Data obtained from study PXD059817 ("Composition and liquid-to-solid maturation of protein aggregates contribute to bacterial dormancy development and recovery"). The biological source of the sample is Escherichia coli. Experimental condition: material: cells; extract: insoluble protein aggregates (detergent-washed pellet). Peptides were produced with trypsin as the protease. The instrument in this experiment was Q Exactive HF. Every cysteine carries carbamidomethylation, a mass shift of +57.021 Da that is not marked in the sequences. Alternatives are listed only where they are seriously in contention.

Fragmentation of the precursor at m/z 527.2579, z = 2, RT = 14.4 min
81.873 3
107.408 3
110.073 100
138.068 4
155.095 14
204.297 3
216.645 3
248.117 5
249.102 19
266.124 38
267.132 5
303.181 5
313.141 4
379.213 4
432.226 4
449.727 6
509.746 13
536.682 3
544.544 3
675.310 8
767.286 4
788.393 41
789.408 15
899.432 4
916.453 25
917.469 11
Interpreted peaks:
- 303.18: y3
- 432.23: y4
- 675.31: y6
- 788.39: y7
- 916.45: y8
- 266.12: b2
- 379.21: b3
- 899.43: y8-NH3
- 449.73: y8-H2O++
- 248.12: b2-H2O
- 249.10: b2-NH3
- 110.07: imm. H
Matches: {"HQLENEAGR": "99%"}
Modifications: none
Measured neutral mass: 1052.501 Da
Order not shown by the fragments: E4-N5, A7-R9